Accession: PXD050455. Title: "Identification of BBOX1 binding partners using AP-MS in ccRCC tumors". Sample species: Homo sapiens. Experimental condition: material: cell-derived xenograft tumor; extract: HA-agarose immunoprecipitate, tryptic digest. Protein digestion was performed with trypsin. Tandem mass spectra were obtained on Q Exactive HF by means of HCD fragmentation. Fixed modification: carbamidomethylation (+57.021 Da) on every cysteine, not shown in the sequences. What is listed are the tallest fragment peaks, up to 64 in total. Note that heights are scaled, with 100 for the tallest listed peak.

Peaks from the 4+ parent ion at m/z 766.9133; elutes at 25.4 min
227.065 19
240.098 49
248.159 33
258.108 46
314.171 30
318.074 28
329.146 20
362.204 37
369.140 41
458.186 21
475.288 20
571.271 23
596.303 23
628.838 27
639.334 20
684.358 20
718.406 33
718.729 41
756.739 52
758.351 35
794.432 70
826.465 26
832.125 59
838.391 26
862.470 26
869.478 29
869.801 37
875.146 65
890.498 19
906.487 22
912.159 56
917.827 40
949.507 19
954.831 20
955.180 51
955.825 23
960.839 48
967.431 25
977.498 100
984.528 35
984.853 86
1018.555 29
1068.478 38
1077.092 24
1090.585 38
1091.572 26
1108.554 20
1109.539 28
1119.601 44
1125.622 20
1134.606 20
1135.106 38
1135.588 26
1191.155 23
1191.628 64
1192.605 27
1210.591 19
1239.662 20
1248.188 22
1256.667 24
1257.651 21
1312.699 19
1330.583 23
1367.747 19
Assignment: IAEQELLDASERVQLLHTQNTSLINTK, very high, 99%
Mods: none
Chemical formula: C131H222N38O46
Calculated monoisotopic mass: 3063.6200 Da
Error: +1.3 ppm
Bonds covered: 15 of 26
Precursor neutral mass: 3063.624 Da
Order taken from the database: A9-L16, N20-L23, T26-K27
Assigned peaks:
y2	248.159
b3	314.171
int(AEQ)	329.146
y3	362.204
int(AEQE)	458.186
y4	475.288
b5	571.271
y11 2+	628.838
b6	684.358
y19 3+	718.406
y20 3+	756.739
y21 3+	794.432
y22 3+	832.125
y23 3+	875.146
y8	890.498
y24 3+	917.827
y25 3+	960.839
y26 3+	984.528
y9	1018.555
y19 2+	1077.092
y10	1119.601
y20 2+	1134.606
y20 2+ M+1	1135.106
y21 2+	1191.155
y11	1256.667
y24-NH3 2+	1367.747